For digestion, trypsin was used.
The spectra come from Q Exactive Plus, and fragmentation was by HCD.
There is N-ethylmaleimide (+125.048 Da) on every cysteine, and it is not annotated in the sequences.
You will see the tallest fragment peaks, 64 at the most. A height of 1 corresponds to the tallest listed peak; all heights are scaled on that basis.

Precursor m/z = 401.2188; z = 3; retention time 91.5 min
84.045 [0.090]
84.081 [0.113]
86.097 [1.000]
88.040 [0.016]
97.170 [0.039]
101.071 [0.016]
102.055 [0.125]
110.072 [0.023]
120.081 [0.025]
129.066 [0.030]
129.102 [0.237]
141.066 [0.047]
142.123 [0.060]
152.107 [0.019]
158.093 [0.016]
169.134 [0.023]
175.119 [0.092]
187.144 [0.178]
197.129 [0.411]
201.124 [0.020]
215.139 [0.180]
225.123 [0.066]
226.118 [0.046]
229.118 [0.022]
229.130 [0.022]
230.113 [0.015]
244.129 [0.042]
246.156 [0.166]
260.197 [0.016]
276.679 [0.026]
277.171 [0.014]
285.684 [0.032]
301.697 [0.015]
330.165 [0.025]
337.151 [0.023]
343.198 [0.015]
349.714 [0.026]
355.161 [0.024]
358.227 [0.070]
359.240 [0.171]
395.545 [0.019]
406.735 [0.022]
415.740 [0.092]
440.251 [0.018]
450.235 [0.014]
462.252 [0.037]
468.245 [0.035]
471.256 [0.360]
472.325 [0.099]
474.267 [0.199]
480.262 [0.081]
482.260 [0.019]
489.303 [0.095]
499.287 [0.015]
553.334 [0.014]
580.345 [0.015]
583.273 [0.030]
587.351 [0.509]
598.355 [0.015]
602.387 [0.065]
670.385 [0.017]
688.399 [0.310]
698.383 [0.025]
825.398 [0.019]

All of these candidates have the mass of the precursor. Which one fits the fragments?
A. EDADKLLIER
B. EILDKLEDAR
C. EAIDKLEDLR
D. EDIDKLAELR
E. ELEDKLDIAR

E fits best. Ion types: b and y; matched: 1 for A, 3 for B, 2 for C, 1 for D and 8 for E.

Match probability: 0.99
Peaks accounted for: 84.045 [imm(E-H2O)], 84.081 [imm(K-NH3)], 86.097 [imm(L/I)], 88.040 [imm(D)], 102.055 [a1], 158.093 [y1-NH3], 175.119 [y1], 201.124 [LD-CO internal], 215.139 [a2], 225.123 [b2-H2O], 229.118 [LD internal], 229.130 [y2-NH3], 244.129 [DK internal], 246.156 [y2], 349.714 [y6-NH3^2+], 358.227 [y6^2+], 359.240 [y3], 395.545 [prec-NH3^3+], 406.735 [y7-H2O^2+], 415.740 [y7^2+], 471.256 [y8-H2O^2+], 474.267 [y4], 480.262 [y8^2+], 587.351 [y5], 825.398 [b7-H2O]